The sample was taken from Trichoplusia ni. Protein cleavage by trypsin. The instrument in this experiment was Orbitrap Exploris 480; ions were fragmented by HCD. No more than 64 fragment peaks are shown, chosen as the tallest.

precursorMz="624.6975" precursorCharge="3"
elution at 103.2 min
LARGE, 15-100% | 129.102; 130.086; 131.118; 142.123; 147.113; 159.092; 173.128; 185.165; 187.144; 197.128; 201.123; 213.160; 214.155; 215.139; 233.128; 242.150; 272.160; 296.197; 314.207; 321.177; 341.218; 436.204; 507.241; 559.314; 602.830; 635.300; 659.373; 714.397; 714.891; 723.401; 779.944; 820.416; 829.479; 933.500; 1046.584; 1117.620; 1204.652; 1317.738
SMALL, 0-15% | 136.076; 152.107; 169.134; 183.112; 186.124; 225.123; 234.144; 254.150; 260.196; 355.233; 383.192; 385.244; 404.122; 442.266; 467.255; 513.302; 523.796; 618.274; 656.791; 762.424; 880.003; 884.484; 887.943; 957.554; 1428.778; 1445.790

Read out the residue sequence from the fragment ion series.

The 3+ precursor ion, m/z 624.6975, has neutral mass 1871.071 Da.

For the y series, read from the C-terminus and start from water plus a proton (19.018):
y1 147.113: +128.095 = K
y2 234.144: +87.031 = S
y3 321.177: +87.033 = S
y4 436.204: +115.027 = D
y5 507.241: +71.037 = A
y6 635.300: +128.059 = Q
y7 820.416: +185.116 = K(+57.02)
y8 933.500: +113.084 = L/I
y9 1046.584: +113.084 = L/I
y10 1117.620: +71.036 = A
y11 1204.652: +87.032 = S
y12 1317.738: +113.086 = L/I
y13 1445.790: +128.052 = Q
Step from the last y ion to MH+: 426.29 = a gap, left open

We read the b series from the N-terminus, starting from a proton (1.007):
b2 215.139: +214.132 = possibly L/I + T (order not shown)
b3 314.207: +99.068 = V

Between the cleavages of b 314.207 and y 1445.790, by the precursor mass: 113.09 = L/I

The steps fix (214.132 Da)VLQLSALLK[Carbamidomethyl]QADSSK, where a mass stands for residues that they leave open. Mass does not tell L from I, so L stands for either.

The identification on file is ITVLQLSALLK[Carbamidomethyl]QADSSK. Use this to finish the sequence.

Gap 214.132 -> IT (214.132)
Total: 1871.073 Da calculated, 1871.071 Da from the precursor.

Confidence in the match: 90%
Fragment annotation: {"129.102": "y1-H2O", "130.086": "y1-NH3", "147.113": "y1", "173.128": "internal TV-CO", "183.112": "internal TV-H2O", "185.165": "internal VL-CO", "187.144": "a2", "197.128": "b2-H2O", "201.123": "internal TV", "213.160": "internal VL", "214.155": "internal LQ-CO", "215.139": "b2", "234.144": "y2", "242.150": "internal LQ", "254.150": "internal LSA-H2O", "272.160": "internal LSA", "296.197": "b3-H2O", "314.207": "b3", "321.177": "y3", "341.218": "internal VLQ", "355.233": "internal LQL", "385.244": "internal LSAL", "436.204": "y4", "442.266": "internal TVLQ", "467.255": "y8(2+)", "507.241": "y5", "523.796": "y9(2+)", "559.314": "y10(2+)", "602.830": "y11(2+)", "618.274": "y6-NH3", "635.300": "y6", "659.373": "y12(2+)", "714.397": "y13-H2O(2+)", "714.891": "y13-NH3(2+)", "723.401": "y13(2+)", "779.944": "y14(2+)", "820.416": "y7", "829.479": "y15(2+)", "880.003": "y16(2+)", "933.500": "y8", "1046.584": "y9", "1117.620": "y10", "1204.652": "y11", "1317.738": "y12", "1428.778": "y13-NH3", "1445.790": "y13"}